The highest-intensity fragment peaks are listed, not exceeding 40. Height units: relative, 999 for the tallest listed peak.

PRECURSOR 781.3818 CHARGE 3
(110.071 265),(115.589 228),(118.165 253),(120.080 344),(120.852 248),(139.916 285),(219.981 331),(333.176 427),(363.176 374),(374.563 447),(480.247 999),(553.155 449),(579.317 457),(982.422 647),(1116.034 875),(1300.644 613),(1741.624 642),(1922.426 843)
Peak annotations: 333.176: y3+ +GEK, 480.247: y4+ +F, 579.317: y5+ +V, 1300.644: y11+, 363.176: y6-NH3++, 110.071: H immonium, 120.080: F immonium
Candidate: IGTAFEATNHESTLQYVFGEK (60%)
Observed mass: 2341.124 Da

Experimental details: Organism(s): Staphylococcus aureus. Digestion of the proteins employed trypsin. The instrument was Orbitrap Fusion Lumos.